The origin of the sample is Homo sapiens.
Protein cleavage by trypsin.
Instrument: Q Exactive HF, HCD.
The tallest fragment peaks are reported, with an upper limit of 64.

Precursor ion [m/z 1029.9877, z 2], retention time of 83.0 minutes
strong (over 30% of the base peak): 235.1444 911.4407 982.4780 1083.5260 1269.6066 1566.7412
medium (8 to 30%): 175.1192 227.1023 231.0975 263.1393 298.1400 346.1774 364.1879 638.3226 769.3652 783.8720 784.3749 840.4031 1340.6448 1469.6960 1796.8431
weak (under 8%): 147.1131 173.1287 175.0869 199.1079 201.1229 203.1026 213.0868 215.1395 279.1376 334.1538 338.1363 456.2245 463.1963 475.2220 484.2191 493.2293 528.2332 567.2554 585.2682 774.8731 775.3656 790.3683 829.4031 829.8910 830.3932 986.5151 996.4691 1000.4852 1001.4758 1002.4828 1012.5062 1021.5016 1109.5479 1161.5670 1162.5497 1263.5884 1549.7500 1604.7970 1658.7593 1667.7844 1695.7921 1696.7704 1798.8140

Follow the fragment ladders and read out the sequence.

The precursor at m/z 1029.9877, charge 2+, has a neutral mass of 2057.961 Da.

The y ions, taken from the C-terminus, build up from water plus a proton (19.018):
y1 175.1192: +156.1014 = R
y? 638.3226: +463.2034 = residues left unassigned
y? 769.3652: +131.0426 = M
y? 840.4031: +71.0379 = A
y? 911.4407: +71.0376 = A
y? 982.4780: +71.0373 = A
y? 1083.5260: +101.0480 = T
y? 1269.6066: +186.0806 = W
y? 1340.6448: +71.0382 = A
y? 1469.6960: +129.0512 = E
y? 1566.7412: +97.0452 = P
y? 1695.7921: +129.0509 = E
y? 1796.8431: +101.0510 = T
Final y -> MH+: 262.13 = a gap that fits V + Y (order open)

b ladder as read from the N-terminus, with a proton (1.007) as the base:
b2 263.1393: +262.1320 = a gap that fits V + Y (order open)
b3 364.1879: +101.0486 = T
b4 493.2293: +129.0414 = E
b? 790.3683: +297.1390 = residues left unassigned

What the steps support is (262.1320 Da)TEPEAWTAAAM(463.2034 Da)R; they leave the rest open.

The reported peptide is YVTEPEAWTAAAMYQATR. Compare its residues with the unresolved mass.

262.1320 = YV (calculated 262.132)
463.2034 = YQAT (calculated 463.207)
Whole peptide: calculated 2057.952 Da, measured 2057.961.

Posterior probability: 0.99
Peak labels:
173.1287  internal-VT-CO
175.1192  y1
199.1079  internal-EP-CO
201.1229  internal-VT
203.1026  internal-TE-CO
213.0868  internal-TE-H2O
227.1023  internal-EP
231.0975  internal-TE
235.1444  a2
263.1393  b2
298.1400  internal-PEA
346.1774  b3-H2O
364.1879  b3
475.2220  b4-H2O
484.2191  internal-PEAW
493.2293  b4
585.2682  internal-PEAWT
638.3226  y5
769.3652  y6
774.8731  y14-H2O 2+
775.3656  y14-NH3 2+
783.8720  y14 2+
784.3749  y14 2+ iso1
790.3683  b7
840.4031  y7
911.4407  y8
982.4780  y9
1083.5260  y10
1269.6066  y11
1340.6448  y12
1469.6960  y13
1566.7412  y14
1695.7921  y15
1796.8431  y16